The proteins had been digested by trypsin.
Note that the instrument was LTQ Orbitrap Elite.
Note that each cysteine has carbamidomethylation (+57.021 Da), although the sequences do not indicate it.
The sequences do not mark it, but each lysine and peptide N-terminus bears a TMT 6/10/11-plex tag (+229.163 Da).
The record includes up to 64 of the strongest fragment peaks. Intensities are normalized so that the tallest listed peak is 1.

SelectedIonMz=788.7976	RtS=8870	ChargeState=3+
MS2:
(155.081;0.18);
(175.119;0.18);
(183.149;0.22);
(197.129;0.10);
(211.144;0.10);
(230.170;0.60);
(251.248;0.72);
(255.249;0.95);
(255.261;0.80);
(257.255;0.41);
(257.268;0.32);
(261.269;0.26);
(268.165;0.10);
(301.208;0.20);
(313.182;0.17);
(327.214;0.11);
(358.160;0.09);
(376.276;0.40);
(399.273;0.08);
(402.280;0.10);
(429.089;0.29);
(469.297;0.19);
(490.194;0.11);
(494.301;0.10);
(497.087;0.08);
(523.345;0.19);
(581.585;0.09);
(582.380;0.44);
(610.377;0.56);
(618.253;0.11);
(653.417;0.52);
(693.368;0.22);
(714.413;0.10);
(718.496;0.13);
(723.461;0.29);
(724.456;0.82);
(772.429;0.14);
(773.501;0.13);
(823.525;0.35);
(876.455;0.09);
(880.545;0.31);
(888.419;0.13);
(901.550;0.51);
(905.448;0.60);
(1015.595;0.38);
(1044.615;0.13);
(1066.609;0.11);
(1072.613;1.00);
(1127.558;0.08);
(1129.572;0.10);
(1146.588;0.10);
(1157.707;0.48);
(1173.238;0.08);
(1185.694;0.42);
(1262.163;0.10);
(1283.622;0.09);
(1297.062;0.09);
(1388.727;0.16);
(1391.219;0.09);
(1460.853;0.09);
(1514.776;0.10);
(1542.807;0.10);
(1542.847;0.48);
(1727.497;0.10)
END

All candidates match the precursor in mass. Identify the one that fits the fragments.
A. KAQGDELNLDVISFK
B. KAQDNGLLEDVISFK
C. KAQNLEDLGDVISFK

B = KAQDNGLLEDVISFK. Matching the b and y ions to the spectrum gives 6 for A, 11 for B and 6 for C.

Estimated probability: 95%
Not ruled out: AKQDNGLLEDVISFK (5%)
Fragment annotation (top candidate):
mz,ion
376.276,y1
523.345,y2
610.377,y3
723.461,y4
1066.609,y7
901.550,b4
1015.595,b5
1072.613,b6
1185.694,b7
714.413,b9^2
1542.847,b10
1044.615,a6
1157.707,a7
358.160,LED internal
230.170,whole tag
Likely co-fragmented peptide: APAIAAVGPIEQLPDYNQIR (3+, m/z 789.11): y1 175.119, b3 469.297, b4 582.380, b5 653.417, y5 693.368, b6 724.456, b7 823.525, b8 880.545, y7 905.448, y9 1146.588